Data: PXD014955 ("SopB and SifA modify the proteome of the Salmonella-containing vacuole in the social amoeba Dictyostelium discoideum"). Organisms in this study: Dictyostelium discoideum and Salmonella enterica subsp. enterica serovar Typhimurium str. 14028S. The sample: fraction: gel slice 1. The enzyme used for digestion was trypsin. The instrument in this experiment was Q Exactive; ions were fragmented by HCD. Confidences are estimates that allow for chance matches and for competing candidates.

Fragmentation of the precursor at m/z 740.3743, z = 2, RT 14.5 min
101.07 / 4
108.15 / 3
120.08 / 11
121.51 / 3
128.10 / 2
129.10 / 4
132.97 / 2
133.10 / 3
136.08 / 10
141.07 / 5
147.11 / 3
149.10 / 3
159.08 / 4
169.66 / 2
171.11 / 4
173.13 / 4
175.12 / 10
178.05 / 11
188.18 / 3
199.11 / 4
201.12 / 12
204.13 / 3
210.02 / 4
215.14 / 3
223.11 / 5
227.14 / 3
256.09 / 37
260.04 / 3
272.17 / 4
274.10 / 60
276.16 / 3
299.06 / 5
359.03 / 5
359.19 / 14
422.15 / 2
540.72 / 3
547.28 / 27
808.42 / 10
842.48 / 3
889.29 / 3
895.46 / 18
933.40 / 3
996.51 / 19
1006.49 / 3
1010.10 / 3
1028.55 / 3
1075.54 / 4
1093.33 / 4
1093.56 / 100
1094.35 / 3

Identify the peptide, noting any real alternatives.
ASDLPTSNFSALTR
ID confidence: 99%

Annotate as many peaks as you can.
175.12 [y1]; 276.16 [y2]; 808.42 [y7]; 895.46 [y8]; 996.51 [y9]; 1093.56 [y10]; 547.28 [y10^2]; 159.08 [b2]; 274.10 [b3]; 1075.54 [y10-H2O]; 141.07 [b2-H2O]; 256.09 [b3-H2O]; 171.11 [int(PT-CO)]; 199.11 [int(PT)]; 215.14 [int(LT)]; 120.08 [imm(F)]

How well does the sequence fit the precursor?
Against the calculated m/z of 740.3755, the error is -1.7 ppm.

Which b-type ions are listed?
b2 and b3.

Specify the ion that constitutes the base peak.
What appears at m/z 1093.56 is y10, namely the last 10 residues (PTSNFSALTR), charge 1+.

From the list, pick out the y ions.
y1, y2, y7, y8, y9 and y10.